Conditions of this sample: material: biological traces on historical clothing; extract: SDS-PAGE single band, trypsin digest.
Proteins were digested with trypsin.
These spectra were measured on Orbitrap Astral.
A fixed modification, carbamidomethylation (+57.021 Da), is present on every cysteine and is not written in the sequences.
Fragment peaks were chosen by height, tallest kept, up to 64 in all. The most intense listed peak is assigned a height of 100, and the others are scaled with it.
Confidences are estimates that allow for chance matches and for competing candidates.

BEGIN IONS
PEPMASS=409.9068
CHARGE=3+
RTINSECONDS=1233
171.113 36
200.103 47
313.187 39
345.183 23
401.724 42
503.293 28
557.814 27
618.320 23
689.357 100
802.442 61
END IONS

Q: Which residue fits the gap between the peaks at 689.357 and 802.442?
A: Delta = 113.085; match: leucine or isoleucine (L/I) (residue mass 113.084).

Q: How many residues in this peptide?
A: Number of residues: 12.

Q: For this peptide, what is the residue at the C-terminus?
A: Arginine, written R.

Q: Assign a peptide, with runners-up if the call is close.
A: IGAALIADAEKR [confident]

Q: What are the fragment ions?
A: 503.293 y4 | 618.320 y5 | 689.357 y6 | 345.183 y6++ | 802.442 y7 | 401.724 y7++ | 557.814 y11++ | 171.113 b2 | 313.187 b4 | 200.103 internal-GAA

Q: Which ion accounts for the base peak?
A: mz=689.357; ion=y6; description=the last 6 residues (ADAEKR), charge 1+

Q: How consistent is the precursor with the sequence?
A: The deviation from the calculated m/z of 409.9067 is +0.2 ppm.